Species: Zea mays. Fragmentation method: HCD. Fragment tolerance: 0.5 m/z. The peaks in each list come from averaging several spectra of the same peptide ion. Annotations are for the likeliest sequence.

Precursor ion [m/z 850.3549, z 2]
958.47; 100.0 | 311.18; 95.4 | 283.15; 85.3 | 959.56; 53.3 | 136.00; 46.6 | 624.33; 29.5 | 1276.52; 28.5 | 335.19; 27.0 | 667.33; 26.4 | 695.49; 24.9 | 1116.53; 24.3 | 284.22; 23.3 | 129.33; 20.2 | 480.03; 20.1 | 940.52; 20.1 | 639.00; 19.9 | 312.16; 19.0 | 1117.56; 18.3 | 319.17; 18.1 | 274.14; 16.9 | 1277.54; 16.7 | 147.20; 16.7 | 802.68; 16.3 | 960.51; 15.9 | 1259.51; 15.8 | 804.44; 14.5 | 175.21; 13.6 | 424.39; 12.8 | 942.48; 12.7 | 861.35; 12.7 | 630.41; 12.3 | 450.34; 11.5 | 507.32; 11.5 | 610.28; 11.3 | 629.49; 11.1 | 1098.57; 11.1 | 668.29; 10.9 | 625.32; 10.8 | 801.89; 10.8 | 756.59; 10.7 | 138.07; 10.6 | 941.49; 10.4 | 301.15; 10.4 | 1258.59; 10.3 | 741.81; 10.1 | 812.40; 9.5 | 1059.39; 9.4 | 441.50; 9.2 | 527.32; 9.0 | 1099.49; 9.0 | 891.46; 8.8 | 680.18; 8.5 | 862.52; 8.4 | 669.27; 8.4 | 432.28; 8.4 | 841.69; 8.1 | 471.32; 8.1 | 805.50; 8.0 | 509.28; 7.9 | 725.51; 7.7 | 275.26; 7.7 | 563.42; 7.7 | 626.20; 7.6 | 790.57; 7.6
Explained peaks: y9 = 958.47; b2 = 311.18; a2 = 283.15; y9 isotope = 959.56; y12 = 1276.52; y3 = 335.19; y6 = 667.33; y13++ = 695.49; y11 = 1116.53; y9++ = 480.03; y12++ = 639.00; y11 isotope = 1117.56; y12 isotope = 1277.54; y1 = 147.20; y12-NH3 = 1259.51; y7 = 804.44; b3 = 424.39; y8 = 861.35; y4 = 450.34; y5 = 507.32; y6 isotope = 668.29; y10 = 1059.39; y8 isotope = 862.52; y4-H2O = 432.28; parent-H2O++ = 841.69; y7 isotope = 805.50; b6-NH3 = 725.51
Plausible peptides: {"YFIC[+57.0215]GTPGHC[+57.0215]GN[+0.9840]GMK": 0.99}
Calculated monoisotopic mass: 1698.6953 Da; Share of listed intensity explained: 59%; Bond coverage: 12 of 14